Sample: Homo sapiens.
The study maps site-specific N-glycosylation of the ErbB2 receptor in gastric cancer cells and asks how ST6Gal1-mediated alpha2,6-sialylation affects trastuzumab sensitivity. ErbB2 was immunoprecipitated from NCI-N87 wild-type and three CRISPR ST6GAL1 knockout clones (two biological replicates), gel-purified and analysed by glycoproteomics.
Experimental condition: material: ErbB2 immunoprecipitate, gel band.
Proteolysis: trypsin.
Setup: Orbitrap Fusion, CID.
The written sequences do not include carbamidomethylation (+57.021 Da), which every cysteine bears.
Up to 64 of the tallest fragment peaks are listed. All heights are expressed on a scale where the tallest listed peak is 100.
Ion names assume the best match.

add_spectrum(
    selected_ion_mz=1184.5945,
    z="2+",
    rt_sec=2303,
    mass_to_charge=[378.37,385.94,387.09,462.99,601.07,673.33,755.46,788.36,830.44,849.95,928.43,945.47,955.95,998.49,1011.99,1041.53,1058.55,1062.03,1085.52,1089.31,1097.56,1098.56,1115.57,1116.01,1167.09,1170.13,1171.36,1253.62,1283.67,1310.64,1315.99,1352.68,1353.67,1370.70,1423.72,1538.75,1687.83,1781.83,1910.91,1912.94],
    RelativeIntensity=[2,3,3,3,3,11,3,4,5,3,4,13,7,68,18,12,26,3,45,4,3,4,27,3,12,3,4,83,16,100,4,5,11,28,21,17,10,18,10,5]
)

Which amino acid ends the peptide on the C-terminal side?
The residue is arginine (R).

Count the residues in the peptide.
It has 21 residues.

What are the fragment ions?
673.33 y5, 788.36 y6, 998.49 y8, 1085.52 y9, 1253.62 y11, 1310.64 y12, 1423.72 y13, 1538.75 y14, 1781.83 y16, 1011.99 y18^2+, 830.44 b7, 945.47 b8, 1058.55 b9, 1115.57 b10, 1283.67 b12, 1370.70 b13, 928.43 b8-NH3, 1041.53 b9-NH3, 1097.56 b10-H2O, 1098.56 b10-NH3, 1352.68 b13-H2O, 1353.67 b13-NH3

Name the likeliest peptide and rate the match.
FVVIQNEDLGPASPLDSTFYR
Certainty: firm
Other candidates: nothing close

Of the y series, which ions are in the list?
y5, y6, y8, y9, y11, y12, y13, y14, y16 and y18.

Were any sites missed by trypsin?
None.

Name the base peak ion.
Ion y12 is the peak at m/z 1310.64: the last 12 residues (GPASPLDSTFYR), charge 1+.

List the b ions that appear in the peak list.
b7, b8, b9, b10, b12 and b13.